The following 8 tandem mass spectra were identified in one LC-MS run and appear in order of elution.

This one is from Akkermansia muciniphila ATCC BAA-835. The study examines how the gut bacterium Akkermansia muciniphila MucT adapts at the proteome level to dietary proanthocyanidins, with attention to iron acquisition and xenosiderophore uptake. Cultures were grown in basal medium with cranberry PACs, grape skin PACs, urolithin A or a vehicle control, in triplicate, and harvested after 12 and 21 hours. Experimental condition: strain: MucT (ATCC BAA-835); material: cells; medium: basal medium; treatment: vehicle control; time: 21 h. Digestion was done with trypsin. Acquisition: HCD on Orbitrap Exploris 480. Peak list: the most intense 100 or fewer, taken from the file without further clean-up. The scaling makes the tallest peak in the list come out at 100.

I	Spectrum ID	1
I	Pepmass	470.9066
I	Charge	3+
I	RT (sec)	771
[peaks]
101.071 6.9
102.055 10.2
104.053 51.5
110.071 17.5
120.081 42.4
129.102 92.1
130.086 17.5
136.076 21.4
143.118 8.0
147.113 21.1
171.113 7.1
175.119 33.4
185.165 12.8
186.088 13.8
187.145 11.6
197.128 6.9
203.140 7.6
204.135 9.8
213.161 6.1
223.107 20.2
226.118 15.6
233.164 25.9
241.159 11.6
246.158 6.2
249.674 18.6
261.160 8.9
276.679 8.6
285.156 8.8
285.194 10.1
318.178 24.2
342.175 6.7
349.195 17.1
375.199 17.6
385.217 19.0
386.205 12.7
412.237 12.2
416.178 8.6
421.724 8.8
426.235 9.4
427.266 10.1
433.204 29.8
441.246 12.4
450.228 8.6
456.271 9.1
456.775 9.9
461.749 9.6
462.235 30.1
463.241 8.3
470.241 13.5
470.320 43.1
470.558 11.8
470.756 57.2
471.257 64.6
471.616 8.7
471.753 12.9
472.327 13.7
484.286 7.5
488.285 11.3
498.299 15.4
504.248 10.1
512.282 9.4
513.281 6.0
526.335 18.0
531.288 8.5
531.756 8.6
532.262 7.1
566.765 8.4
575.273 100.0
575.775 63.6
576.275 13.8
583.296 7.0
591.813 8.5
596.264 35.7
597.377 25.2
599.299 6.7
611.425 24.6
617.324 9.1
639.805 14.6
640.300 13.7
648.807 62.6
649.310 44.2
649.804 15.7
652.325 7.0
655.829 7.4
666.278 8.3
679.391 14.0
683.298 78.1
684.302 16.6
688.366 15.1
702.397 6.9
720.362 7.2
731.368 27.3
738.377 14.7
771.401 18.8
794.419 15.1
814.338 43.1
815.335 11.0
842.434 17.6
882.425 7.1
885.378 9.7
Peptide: IKGQVAMSYDNGK
Estimated confidence: firm
Other possibilities: none
Peak labels: 147.113 [y1], 204.135 [y2], 318.178 [y3], 433.204 [y4], 596.264 [y5], 683.298 [y6], 814.338 [y7], 885.378 [y8], 427.266 [b4], 526.335 [b5], 597.377 [b6], 129.102 [y1-H2O], 130.086 [y1-NH3], 416.178 [y4-NH3], 666.278 [y6-NH3], 285.156 [int GQV], 101.071 [Imm-Q], 104.053 [Imm-M], 136.076 [Imm-Y], 684.302 [y6 isotope], 815.335 [y7 isotope]

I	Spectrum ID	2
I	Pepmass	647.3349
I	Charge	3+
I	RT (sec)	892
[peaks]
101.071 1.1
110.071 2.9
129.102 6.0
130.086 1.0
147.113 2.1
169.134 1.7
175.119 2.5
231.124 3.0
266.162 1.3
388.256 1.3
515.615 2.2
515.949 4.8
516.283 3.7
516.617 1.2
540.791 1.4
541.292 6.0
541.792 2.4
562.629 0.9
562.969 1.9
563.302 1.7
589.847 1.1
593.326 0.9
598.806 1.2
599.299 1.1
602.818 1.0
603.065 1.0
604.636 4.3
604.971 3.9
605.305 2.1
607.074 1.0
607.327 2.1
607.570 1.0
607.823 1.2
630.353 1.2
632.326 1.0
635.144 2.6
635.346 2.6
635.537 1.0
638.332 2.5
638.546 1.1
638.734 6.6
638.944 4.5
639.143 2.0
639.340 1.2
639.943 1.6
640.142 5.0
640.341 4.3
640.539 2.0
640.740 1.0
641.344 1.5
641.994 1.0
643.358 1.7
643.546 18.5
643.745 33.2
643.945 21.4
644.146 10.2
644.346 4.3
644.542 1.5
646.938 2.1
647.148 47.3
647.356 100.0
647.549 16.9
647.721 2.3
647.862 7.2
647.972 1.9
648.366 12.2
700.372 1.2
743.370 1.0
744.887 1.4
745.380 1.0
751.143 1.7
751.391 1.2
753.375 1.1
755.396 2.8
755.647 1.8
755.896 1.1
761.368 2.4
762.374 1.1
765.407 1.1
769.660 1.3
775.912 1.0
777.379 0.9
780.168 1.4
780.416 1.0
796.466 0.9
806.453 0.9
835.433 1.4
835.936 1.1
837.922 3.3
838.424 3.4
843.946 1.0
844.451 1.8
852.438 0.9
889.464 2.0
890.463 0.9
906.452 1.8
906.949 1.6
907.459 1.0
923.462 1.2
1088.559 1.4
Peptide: KHWEATVAQKEEDLQK
Estimated confidence: good
Other possibilities: none
Peak labels: 147.113 [y1], 388.256 [y3], 632.326 [y5], 761.368 [y6], 889.464 [y7], 1088.559 [y9], 744.887 [y13²⁺], 837.922 [y14²⁺], 906.452 [y15²⁺], 604.636 [y15³⁺], 266.162 [b2], 753.375 [b6], 852.438 [b7], 129.102 [y1-H2O], 130.086 [y1-NH3], 101.071 [Imm-Q], 110.071 [Imm-H], 604.971 [y15³⁺ isotope], 605.305 [y15³⁺ 2nd isotope], 762.374 [y6 isotope], 838.424 [y14²⁺ isotope], 890.463 [y7 isotope], 906.949 [y15²⁺ isotope], 907.459 [y15²⁺ 2nd isotope]

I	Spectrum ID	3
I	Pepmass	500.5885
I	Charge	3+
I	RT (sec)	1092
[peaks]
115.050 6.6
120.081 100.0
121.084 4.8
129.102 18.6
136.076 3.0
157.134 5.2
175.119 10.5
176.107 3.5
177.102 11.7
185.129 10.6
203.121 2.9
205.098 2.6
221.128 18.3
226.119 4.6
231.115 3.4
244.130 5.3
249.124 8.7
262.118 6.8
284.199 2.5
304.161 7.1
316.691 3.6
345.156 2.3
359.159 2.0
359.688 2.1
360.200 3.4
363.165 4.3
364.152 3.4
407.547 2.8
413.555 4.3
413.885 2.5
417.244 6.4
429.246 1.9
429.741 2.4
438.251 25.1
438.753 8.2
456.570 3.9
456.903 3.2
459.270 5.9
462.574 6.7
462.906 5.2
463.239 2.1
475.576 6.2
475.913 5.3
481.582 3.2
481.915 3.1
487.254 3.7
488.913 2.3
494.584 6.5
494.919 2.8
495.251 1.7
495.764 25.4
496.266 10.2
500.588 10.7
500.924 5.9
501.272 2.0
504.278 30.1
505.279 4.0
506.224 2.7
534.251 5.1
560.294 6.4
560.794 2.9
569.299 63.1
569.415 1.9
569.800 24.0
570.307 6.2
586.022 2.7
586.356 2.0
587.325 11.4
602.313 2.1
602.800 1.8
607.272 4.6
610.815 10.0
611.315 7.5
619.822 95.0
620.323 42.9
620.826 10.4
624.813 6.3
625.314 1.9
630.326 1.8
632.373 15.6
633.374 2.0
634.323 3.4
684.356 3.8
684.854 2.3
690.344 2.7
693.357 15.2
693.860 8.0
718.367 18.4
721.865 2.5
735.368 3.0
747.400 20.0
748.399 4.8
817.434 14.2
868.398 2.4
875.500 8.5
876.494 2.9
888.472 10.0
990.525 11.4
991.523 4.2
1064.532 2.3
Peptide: GGFTFDKDKSIER
Estimated confidence: firm
Other possibilities: none
Peak labels: 175.119 [y1], 304.161 [y2], 417.244 [y3], 504.278 [y4], 632.373 [y5], 316.691 [y5²⁺], 747.400 [y6], 875.500 [y7], 438.251 [y7²⁺], 990.525 [y8], 495.764 [y8²⁺], 569.299 [y9²⁺], 619.822 [y10²⁺], 693.357 [y11²⁺], 462.574 [y11³⁺], 721.865 [y12²⁺], 481.582 [y12³⁺], 115.050 [b2], 262.118 [b3], 363.165 [b4], 487.254 [y4-NH3], 244.130 [y4-NH3²⁺], 429.246 [y7-H2O²⁺], 429.741 [y7-NH3²⁺], 560.294 [y9-H2O²⁺], 610.815 [y10-H2O²⁺], 684.356 [y11-H2O²⁺], 345.156 [b4-H2O], 494.584 [parent-H2O³⁺], 500.588 [parent³⁺], 177.102 [int GF-CO], 205.098 [int GF], 221.128 [int FT-CO], 231.115 [int FT-H2O], 249.124 [int FT], 359.159 [int DKD], 364.152 [int TFD], 506.224 [int FDKD], 120.081 [Imm-F], 121.084 [Imm-F isotope], 438.753 [y7²⁺ isotope], 462.906 [y11³⁺ isotope], 463.239 [y11³⁺ 2nd isotope], 481.915 [y12³⁺ isotope], 494.919 [parent-H2O³⁺ isotope], 495.251 [parent-H2O³⁺ 2nd isotope], 496.266 [y8²⁺ isotope], 500.924 [parent³⁺ isotope], 505.279 [y4 isotope], 560.794 [y9-H2O²⁺ isotope], 569.800 [y9²⁺ isotope], 570.307 [y9²⁺ 2nd isotope], 611.315 [y10-H2O²⁺ isotope], 620.323 [y10²⁺ isotope], 620.826 [y10²⁺ 2nd isotope], 633.374 [y5 isotope], 684.854 [y11-H2O²⁺ isotope], 693.860 [y11²⁺ isotope], 748.399 [y6 isotope], 991.523 [y8 isotope]
Probable second peptide in the scan: IAVMQVQGR, charge 2, m/z 501.28; its peaks: 185.129 [b2], 284.199 [b3], 360.200 [y3], 459.270 [y4], 587.325 [y5], 718.367 [y6], 817.434 [y7], 888.472 [y8]

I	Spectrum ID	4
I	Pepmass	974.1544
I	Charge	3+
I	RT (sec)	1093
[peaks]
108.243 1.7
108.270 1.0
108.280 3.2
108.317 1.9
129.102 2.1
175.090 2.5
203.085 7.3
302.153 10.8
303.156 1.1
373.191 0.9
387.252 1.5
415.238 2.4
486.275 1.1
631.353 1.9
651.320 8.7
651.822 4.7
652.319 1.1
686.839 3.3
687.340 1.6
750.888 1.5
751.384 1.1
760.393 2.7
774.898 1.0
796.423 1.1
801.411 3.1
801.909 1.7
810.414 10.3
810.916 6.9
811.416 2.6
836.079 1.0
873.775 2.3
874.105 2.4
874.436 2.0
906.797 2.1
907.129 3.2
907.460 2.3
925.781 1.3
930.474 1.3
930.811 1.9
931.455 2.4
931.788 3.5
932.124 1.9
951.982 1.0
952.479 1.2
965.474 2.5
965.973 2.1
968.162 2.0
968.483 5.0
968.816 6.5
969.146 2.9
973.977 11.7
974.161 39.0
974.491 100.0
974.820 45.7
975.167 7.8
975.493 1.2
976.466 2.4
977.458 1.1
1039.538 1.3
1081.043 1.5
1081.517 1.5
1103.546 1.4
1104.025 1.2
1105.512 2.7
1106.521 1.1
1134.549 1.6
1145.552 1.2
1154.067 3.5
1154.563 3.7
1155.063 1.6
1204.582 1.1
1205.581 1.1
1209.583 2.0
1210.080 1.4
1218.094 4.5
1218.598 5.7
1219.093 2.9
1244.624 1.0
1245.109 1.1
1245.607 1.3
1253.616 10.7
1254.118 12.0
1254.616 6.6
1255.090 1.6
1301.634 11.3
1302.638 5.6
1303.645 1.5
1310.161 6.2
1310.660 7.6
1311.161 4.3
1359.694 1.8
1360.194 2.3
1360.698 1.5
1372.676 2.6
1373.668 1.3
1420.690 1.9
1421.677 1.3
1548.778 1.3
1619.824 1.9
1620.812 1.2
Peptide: MAVIAQTQERYEKAPVETDEQRAEK
Estimated confidence: firm
Other possibilities: none
Peak labels: 631.353 [y5], 760.393 [y6], 976.466 [y8], 1105.512 [y9], 1204.582 [y10], 1301.634 [y11], 651.320 [y11²⁺], 1372.676 [y12], 686.839 [y12²⁺], 750.888 [y13²⁺], 1103.546 [y18²⁺], 1154.067 [y19²⁺], 1218.094 [y20²⁺], 1253.616 [y21²⁺], 1310.161 [y22²⁺], 873.775 [y22³⁺], 1359.694 [y23²⁺], 906.797 [y23³⁺], 930.474 [y24³⁺], 203.085 [b2], 302.153 [b3], 415.238 [b4], 486.275 [b5], 1420.690 [b12], 1548.778 [b13], 774.898 [b13²⁺], 1619.824 [b14], 810.414 [b14²⁺], 1081.043 [b19²⁺], 1145.552 [b20²⁺], 1209.583 [b21²⁺], 129.102 [y1-H2O], 1245.109 [y21-NH3²⁺], 801.411 [b14-H2O²⁺], 175.090 [a2], 968.162 [parent-H2O³⁺], 968.483 [parent-NH3³⁺], 974.161 [parent³⁺], 303.156 [b3 isotope], 651.822 [y11²⁺ isotope], 652.319 [y11²⁺ 2nd isotope], 687.340 [y12²⁺ isotope], 751.384 [y13²⁺ isotope], 801.909 [b14-H2O²⁺ isotope], 810.916 [b14²⁺ isotope], 811.416 [b14²⁺ 2nd isotope], 874.105 [y22³⁺ isotope], 874.436 [y22³⁺ 2nd isotope], 907.129 [y23³⁺ isotope], 907.460 [y23³⁺ 2nd isotope], 930.811 [y24³⁺ isotope], 968.816 [parent-NH3³⁺ isotope], 969.146 [parent-NH3³⁺ 2nd isotope], 974.491 [parent³⁺ isotope], 974.820 [parent³⁺ 2nd isotope], 1106.521 [y9 isotope], 1154.563 [y19²⁺ isotope], 1155.063 [y19²⁺ 2nd isotope], 1205.581 [y10 isotope], 1210.080 [b21²⁺ isotope], 1218.598 [y20²⁺ isotope], 1219.093 [y20²⁺ 2nd isotope], 1245.607 [y21-NH3²⁺ isotope], 1254.118 [y21²⁺ isotope], 1254.616 [y21²⁺ 2nd isotope], 1302.638 [y11 isotope], 1303.645 [y11 2nd isotope], 1310.660 [y22²⁺ isotope], 1311.161 [y22²⁺ 2nd isotope], 1360.194 [y23²⁺ isotope], 1360.698 [y23²⁺ 2nd isotope], 1373.668 [y12 isotope]

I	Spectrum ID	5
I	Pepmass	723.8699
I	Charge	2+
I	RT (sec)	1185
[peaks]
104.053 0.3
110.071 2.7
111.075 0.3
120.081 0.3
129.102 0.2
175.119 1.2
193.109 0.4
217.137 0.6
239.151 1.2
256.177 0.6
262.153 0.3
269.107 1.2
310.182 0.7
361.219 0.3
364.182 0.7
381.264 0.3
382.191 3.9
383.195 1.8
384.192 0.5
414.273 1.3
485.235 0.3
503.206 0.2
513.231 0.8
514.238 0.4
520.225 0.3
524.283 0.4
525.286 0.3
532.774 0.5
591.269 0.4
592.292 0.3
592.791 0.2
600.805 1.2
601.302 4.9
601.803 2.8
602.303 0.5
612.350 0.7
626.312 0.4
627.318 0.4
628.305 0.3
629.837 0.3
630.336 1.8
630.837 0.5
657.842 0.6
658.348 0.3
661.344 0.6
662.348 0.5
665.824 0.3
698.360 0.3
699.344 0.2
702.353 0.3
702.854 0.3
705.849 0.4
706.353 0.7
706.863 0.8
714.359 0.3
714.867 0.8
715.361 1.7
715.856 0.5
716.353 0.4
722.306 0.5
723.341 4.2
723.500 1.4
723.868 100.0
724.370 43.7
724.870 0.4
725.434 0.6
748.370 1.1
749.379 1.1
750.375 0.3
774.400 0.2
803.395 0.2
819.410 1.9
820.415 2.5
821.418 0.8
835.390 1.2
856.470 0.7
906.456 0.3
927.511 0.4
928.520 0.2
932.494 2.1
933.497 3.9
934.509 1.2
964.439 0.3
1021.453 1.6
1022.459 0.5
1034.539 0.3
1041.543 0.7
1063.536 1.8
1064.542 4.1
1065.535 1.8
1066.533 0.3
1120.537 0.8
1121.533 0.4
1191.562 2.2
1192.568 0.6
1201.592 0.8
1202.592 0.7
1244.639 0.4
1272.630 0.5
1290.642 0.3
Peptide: VRAVGELMANQCR
Estimated confidence: firm
Other possibilities: none
Peak labels: 175.119 [y1], 520.225 [y4], 591.269 [y5], 835.390 [y7], 964.439 [y8], 1021.453 [y9], 1120.537 [y10], 1191.562 [y11], 256.177 [b2], 612.350 [b6], 856.470 [b8], 927.511 [b9], 1041.543 [b10], 1272.630 [b12], 503.206 [y4-NH3], 665.824 [y12-NH3²⁺], 239.151 [b2-NH3], 310.182 [b3-NH3], 628.305 [b12-NH3²⁺], 714.867 [parent-H2O²⁺], 715.361 [parent-NH3²⁺], 723.868 [parent²⁺], 104.053 [Imm-M], 715.856 [parent-NH3²⁺ isotope], 716.353 [parent-NH3²⁺ 2nd isotope], 724.370 [parent²⁺ isotope], 724.870 [parent²⁺ 2nd isotope], 928.520 [b9 isotope], 1022.459 [y9 isotope], 1121.533 [y10 isotope], 1192.568 [y11 isotope]
Probable second peptide in the scan: MLHMLASHYVSR, charge 2, m/z 722.86; its peaks: 262.153 [y2], 361.219 [y3], 382.191 [b3], 513.231 [b4], 524.283 [y4], 626.312 [b5], 661.344 [y5], 748.370 [y6], 819.410 [y7], 932.494 [y8], 1063.536 [y9]

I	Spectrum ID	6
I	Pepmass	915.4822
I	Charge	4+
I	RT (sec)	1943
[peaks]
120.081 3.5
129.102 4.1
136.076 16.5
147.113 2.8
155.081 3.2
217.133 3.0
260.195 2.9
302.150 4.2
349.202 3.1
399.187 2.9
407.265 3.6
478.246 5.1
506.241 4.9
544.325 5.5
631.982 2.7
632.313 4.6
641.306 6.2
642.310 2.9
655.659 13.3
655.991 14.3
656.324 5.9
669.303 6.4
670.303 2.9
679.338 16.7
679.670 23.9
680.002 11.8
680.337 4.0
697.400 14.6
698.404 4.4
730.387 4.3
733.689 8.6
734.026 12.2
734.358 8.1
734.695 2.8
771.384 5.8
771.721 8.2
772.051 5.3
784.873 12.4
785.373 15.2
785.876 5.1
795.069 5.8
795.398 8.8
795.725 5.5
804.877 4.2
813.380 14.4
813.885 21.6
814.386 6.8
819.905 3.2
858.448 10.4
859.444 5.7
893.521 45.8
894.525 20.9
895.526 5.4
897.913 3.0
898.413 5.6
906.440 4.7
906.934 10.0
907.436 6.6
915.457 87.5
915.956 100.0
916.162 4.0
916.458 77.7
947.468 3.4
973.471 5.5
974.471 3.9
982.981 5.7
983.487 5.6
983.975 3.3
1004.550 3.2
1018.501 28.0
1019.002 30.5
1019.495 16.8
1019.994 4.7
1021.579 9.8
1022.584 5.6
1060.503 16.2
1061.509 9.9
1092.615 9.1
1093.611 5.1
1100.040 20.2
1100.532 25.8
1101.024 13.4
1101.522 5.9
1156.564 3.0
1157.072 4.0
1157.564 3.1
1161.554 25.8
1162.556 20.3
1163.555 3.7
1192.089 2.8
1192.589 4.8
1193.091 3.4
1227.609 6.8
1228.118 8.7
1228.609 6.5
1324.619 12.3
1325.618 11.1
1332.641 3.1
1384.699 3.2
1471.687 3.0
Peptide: HFRATLNGTTHEATTPTGAAYIAALAQPVPSPLAGR
Estimated confidence: good
Other possibilities: none
Peak labels: 697.400 [y7], 349.202 [y7²⁺], 893.521 [y9], 1021.579 [y10], 1092.615 [y11], 819.905 [b15²⁺], 947.468 [b18²⁺], 631.982 [b18³⁺], 982.981 [b19²⁺], 655.659 [b19³⁺], 1018.501 [b20²⁺], 679.338 [b20³⁺], 1100.040 [b21²⁺], 733.689 [b21³⁺], 1156.564 [b22²⁺], 771.384 [b22³⁺], 1192.089 [b23²⁺], 795.069 [b23³⁺], 1227.609 [b24²⁺], 1004.550 [y10-NH3], 120.081 [Imm-F], 136.076 [Imm-Y], 632.313 [b18³⁺ isotope], 655.991 [b19³⁺ isotope], 656.324 [b19³⁺ 2nd isotope], 679.670 [b20³⁺ isotope], 680.002 [b20³⁺ 2nd isotope], 680.337 [b20³⁺ 3rd isotope], 698.404 [y7 isotope], 734.026 [b21³⁺ isotope], 734.358 [b21³⁺ 2nd isotope], 734.695 [b21³⁺ 3rd isotope], 771.721 [b22³⁺ isotope], 772.051 [b22³⁺ 2nd isotope], 795.398 [b23³⁺ isotope], 795.725 [b23³⁺ 2nd isotope], 894.525 [y9 isotope], 895.526 [y9 2nd isotope], 983.487 [b19²⁺ isotope], 1019.002 [b20²⁺ isotope], 1019.495 [b20²⁺ 2nd isotope], 1019.994 [b20²⁺ 3rd isotope], 1022.584 [y10 isotope], 1093.611 [y11 isotope], 1100.532 [b21²⁺ isotope], 1157.072 [b22²⁺ isotope], 1157.564 [b22²⁺ 2nd isotope], 1192.589 [b23²⁺ isotope], 1193.091 [b23²⁺ 2nd isotope], 1228.118 [b24²⁺ isotope], 1228.609 [b24²⁺ 2nd isotope]
Probable second peptide in the scan: GFGPFYTSDGAGEHFLK, charge 2, m/z 915.43; its peaks: 147.113 [y1], 260.195 [y2], 407.265 [y3], 506.241 [b5], 544.325 [y4], 669.303 [b6], 730.387 [y6], 858.448 [y8], 973.471 [y9], 1060.503 [y10], 1161.554 [y11], 1324.619 [y12], 1471.687 [y13]

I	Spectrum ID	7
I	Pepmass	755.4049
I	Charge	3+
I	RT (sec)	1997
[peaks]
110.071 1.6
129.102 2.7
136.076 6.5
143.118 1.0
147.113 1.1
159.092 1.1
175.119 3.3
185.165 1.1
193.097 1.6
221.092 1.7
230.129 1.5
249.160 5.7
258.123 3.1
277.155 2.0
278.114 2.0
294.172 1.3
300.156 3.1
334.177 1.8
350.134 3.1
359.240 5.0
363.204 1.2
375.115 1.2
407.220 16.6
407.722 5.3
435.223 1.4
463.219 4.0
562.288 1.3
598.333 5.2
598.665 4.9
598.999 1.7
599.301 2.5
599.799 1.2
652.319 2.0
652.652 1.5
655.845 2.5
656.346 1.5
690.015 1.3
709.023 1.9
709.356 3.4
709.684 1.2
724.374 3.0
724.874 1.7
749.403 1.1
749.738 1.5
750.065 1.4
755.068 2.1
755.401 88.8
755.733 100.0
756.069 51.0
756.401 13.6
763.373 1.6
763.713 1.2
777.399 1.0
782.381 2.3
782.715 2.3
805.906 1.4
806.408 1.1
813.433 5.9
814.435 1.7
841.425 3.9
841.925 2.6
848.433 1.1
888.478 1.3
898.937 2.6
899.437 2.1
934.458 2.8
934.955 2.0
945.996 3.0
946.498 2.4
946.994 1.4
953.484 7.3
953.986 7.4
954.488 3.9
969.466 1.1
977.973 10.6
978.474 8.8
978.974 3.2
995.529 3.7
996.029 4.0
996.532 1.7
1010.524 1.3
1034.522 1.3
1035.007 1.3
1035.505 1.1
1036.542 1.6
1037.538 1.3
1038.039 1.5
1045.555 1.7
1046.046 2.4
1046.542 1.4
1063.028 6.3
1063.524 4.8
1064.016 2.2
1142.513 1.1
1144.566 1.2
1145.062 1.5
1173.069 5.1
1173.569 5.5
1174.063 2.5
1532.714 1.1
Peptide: AWVDSGRVLLYRYNPDLAR
Estimated confidence: good
Other possibilities: none
Peak labels: 175.119 [y1], 359.240 [y3], 848.433 [y7], 258.123 [b2], 953.484 [b16²⁺], 1045.555 [b18²⁺], 277.155 [y5-H2O²⁺], 334.177 [y6-H2O²⁺], 888.478 [y15-NH3²⁺], 945.996 [y16-NH3²⁺], 995.529 [y17-NH3²⁺], 1036.542 [b18-H2O²⁺], 230.129 [a2], 749.403 [parent-H2O³⁺], 755.401 [parent³⁺], 300.156 [int DLA], 136.076 [Imm-Y], 159.092 [Imm-W], 749.738 [parent-H2O³⁺ isotope], 755.733 [parent³⁺ isotope], 756.069 [parent³⁺ 2nd isotope], 756.401 [parent³⁺ 3rd isotope], 946.498 [y16-NH3²⁺ isotope], 946.994 [y16-NH3²⁺ 2nd isotope], 953.986 [b16²⁺ isotope], 954.488 [b16²⁺ 2nd isotope], 996.029 [y17-NH3²⁺ isotope], 996.532 [y17-NH3²⁺ 2nd isotope]

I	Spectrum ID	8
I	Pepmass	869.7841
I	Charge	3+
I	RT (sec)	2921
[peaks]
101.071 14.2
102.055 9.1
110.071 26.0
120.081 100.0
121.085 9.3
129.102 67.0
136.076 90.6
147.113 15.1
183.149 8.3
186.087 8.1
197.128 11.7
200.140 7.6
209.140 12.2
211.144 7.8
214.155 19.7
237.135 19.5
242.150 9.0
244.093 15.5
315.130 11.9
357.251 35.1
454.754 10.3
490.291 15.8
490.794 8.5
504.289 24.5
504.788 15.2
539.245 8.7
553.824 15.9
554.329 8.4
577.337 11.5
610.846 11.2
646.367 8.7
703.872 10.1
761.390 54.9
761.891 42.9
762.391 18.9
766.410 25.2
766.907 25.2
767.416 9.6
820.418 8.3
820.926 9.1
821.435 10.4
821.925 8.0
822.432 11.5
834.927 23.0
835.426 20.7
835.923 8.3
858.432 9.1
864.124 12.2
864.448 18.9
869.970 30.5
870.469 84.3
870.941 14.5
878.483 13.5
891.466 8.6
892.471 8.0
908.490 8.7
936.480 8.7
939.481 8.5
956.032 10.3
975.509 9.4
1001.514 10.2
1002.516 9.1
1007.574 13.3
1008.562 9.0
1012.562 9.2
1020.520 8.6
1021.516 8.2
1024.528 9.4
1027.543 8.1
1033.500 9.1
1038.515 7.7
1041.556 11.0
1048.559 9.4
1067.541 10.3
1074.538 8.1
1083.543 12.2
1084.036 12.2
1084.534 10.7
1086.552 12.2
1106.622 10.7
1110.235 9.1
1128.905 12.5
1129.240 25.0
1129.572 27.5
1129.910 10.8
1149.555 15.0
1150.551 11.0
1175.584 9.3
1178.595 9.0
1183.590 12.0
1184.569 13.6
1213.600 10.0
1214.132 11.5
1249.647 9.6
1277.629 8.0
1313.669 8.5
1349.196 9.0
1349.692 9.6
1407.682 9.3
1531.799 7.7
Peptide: QINEALAKYGIGSIEEAEQLCLSK
Estimated confidence: good
Other possibilities: none
Peak labels: 147.113 [y1], 820.418 [y7], 891.466 [y8], 1020.520 [y9], 1149.555 [y10], 1183.590 [y22²⁺], 242.150 [b2], 129.102 [y1-H2O], 539.245 [b5-NH3], 1178.595 [b22-H2O²⁺], 101.071 [a1], 214.155 [a2], 864.124 [parent-NH3³⁺], 102.055 [Imm-E], 136.076 [Imm-Y], 892.471 [y8 isotope], 1021.516 [y9 isotope], 1150.551 [y10 isotope]